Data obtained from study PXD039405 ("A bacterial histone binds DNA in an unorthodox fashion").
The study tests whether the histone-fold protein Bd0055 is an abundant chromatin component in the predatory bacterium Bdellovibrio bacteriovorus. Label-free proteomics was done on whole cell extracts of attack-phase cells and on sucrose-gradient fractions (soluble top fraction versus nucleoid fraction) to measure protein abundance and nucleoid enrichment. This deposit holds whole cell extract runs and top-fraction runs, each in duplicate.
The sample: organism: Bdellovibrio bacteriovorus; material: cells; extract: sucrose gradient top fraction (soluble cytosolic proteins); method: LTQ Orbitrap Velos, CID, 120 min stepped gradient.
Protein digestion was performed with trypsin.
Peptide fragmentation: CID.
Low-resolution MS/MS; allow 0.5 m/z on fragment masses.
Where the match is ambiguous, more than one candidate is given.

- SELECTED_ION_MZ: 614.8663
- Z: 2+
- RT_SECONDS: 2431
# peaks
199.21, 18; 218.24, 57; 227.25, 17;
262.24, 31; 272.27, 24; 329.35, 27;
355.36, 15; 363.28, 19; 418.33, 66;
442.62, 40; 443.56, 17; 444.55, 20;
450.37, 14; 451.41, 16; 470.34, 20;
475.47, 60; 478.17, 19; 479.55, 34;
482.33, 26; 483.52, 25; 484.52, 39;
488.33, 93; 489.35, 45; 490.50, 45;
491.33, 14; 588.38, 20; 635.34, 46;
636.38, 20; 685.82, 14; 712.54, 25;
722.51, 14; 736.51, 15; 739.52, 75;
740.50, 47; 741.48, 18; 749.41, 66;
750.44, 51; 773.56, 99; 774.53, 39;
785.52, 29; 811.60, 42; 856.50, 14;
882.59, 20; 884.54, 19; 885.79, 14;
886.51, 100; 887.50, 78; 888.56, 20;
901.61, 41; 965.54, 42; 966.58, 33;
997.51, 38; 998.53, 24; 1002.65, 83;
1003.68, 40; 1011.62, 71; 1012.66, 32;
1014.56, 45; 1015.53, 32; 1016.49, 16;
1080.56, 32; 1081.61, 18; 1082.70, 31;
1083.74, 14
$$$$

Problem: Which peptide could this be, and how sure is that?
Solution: LLTQK[Carbamidomethyl]AVAEAK (prob. 90%)

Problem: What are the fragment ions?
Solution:
218.24,y2+
418.33,y4+
588.38,y6+
773.56,y7+
901.61,y8+
451.41,y8++
1002.65,y9+
227.25,b2+
712.54,b6+
811.60,b7+
882.59,b8+
1011.62,b9+
1082.70,b10+
329.35,y3-H2O+
884.54,y8-NH3+
199.21,a2+
774.53,y7+ 13C
1003.68,y9+ 13C
1012.66,b9+ 13C
1083.74,b10+ 13C

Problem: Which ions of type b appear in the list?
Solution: b2, b6, b7, b8, b9 and b10.